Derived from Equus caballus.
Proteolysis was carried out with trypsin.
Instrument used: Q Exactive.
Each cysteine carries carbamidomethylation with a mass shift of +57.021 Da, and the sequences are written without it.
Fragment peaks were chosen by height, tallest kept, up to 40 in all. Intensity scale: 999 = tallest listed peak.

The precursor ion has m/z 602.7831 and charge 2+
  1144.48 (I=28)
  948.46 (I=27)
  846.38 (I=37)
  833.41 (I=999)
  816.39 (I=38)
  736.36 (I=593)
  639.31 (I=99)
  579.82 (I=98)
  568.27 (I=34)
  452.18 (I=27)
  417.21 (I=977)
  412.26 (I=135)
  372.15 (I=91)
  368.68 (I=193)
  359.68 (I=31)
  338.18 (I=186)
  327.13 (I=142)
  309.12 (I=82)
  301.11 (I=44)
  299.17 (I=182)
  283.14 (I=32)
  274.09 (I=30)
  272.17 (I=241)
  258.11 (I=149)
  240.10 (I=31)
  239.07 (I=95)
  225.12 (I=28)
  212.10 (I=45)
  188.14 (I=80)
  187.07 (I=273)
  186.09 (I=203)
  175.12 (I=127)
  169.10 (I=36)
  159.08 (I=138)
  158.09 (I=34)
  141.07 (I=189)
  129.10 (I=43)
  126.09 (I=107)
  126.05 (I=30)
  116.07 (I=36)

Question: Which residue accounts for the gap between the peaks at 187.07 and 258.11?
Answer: The gap equals 71.04 and corresponds to alanine (A), which has a residue mass of 71.04.

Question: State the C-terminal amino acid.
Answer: It is arginine (R).

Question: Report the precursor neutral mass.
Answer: Taking the proton mass 1.00728 off the m/z and then multiplying by 2 gives 1203.552 Da.

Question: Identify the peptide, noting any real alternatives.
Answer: ADANPPATEYR
Chance of being right: 0.99

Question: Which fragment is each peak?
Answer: 175.12: y1, 338.18: y2, 568.27: y4, 639.31: y5, 736.36: y6, 368.68: y6^2, 833.41: y7, 417.21: y7^2, 187.07: b2, 258.11: b3, 372.15: b4, 158.09: y1-17, 359.68: y6-18^2, 816.39: y7-17, 240.10: b3-18, 452.18: b5-17, 159.08: a2, 169.10: int. PA, 186.09: int. AN, 212.10: int. NP, 283.14: int. ANP, 301.11: int. DAN